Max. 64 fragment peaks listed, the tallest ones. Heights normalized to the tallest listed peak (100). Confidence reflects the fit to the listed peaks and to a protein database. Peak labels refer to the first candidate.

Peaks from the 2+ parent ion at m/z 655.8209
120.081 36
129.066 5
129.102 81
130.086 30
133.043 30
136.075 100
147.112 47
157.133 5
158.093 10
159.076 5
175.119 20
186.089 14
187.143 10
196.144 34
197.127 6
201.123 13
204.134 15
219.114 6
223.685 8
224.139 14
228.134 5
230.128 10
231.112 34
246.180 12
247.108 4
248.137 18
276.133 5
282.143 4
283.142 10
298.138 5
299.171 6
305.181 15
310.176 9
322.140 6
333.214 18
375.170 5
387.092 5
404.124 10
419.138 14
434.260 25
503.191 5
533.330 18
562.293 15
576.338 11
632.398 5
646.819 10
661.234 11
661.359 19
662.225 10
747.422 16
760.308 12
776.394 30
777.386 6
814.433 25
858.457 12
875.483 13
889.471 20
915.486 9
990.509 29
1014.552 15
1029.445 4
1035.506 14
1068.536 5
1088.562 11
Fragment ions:
mz,ion
147.112,y1
246.180,y2
333.214,y3
434.260,y4
533.330,y5
632.398,y6
747.422,y7
875.483,y8
1035.506,y9
276.133,b2
129.102,y1-H2O
130.086,y1-NH3
858.457,y8-NH3
419.138,b3-NH3
661.234,b5-H2O
662.225,b5-NH3
760.308,b6-H2O
248.137,a2
646.819,prec-H2O(2+)
404.124,C[+57.0215]QD internal
503.191,C[+57.0215]QDV internal
120.081,Imm-F
133.043,Imm-C(cam)
Call: QFC[+57.0215]QDVVTSVK [99%]
Intensity explained: 44%
Organism: Mus musculus
Residues whose order the peaks leave open: Q1-F2

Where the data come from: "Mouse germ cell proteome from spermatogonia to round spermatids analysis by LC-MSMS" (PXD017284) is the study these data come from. Species sampled: Mus musculus. Conditions of this sample: material: male germ cells; fraction: fraction 2. The proteins underwent trypsin digestion. Peptides were fragmented with HCD and the spectra were recorded on Q Exactive HF.